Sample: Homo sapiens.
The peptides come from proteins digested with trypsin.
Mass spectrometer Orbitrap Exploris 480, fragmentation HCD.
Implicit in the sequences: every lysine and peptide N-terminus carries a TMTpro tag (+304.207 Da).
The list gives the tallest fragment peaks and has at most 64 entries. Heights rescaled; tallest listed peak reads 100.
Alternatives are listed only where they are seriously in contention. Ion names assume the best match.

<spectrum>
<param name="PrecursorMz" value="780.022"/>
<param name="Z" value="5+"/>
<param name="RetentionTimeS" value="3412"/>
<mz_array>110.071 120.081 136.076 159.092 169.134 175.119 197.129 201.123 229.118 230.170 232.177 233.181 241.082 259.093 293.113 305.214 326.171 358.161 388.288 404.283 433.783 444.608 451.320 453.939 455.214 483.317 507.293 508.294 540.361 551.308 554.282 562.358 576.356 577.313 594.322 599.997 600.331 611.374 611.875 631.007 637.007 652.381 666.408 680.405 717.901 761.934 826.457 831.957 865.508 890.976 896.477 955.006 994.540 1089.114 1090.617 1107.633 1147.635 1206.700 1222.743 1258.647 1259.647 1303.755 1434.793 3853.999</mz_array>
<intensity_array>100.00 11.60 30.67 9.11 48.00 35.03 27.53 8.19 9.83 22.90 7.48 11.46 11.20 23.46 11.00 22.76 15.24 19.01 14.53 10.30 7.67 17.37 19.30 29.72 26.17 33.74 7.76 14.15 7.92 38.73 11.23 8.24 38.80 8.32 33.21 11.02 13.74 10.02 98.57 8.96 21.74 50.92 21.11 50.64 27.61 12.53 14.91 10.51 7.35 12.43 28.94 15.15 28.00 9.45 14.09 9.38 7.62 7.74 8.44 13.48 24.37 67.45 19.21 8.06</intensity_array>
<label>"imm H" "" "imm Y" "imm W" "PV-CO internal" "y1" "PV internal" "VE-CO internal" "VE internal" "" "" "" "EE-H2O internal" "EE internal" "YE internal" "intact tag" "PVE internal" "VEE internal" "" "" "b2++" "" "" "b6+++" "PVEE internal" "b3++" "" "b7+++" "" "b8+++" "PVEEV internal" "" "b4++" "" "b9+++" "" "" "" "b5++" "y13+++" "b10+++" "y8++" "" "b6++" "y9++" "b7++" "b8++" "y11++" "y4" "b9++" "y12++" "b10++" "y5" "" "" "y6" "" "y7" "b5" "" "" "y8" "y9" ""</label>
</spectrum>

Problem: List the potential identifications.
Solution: EKVWAHYEEQPVEEVMPVLEEKER
Conf.: 99%
Close rivals: -

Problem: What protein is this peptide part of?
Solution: Staphylococcal nuclease domain-containing protein 1 (SND1, Q7KZF4), residues 655 to 678.

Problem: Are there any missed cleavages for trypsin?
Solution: The count is 2, after K2 and K22.

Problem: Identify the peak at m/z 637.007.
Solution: mz=637.007; ion=b10+++; description=the first 10 residues (EKVWAHYEEQ), charge 3+